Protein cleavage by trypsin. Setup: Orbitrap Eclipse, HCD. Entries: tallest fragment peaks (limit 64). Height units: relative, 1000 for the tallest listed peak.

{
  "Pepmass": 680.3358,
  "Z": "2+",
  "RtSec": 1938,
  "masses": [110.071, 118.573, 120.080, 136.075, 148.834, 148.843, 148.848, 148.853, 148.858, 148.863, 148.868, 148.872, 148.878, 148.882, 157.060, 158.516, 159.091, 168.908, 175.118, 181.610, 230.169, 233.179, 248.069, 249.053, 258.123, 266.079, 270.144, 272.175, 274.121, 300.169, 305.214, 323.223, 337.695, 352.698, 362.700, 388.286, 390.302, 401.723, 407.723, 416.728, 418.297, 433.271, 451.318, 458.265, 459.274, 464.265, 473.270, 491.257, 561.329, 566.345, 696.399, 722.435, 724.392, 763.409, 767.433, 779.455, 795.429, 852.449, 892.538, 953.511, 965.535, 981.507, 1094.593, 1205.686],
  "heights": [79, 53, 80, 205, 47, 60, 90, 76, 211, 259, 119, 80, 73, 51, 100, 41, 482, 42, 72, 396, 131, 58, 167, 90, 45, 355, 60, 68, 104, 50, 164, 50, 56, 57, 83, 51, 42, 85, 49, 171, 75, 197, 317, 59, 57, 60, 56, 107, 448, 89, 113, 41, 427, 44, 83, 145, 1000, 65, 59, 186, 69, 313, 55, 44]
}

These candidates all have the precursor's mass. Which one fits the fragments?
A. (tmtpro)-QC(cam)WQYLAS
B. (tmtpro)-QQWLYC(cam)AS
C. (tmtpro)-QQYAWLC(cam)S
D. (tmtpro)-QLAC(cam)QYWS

(tmtpro)-QQYAWLC(cam)S, choice C.

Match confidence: 99%
Peak assignments:
  795.429 b(4)+
  159.091 imm. W
  561.329 b(2)+
  724.392 b(3)+
  266.079 y(2)+
  981.507 b(5)+
  136.075 imm. Y
  433.271 b(1)+
  953.511 a(5)+
  248.069 y(2)-H2O+
  305.214 intact tag
  696.399 a(3)+
  274.121 internal LC(cam)
  767.433 a(4)+
  272.175 internal WL-CO
  1094.593 b(6)+
  300.169 internal WL
  258.123 internal AW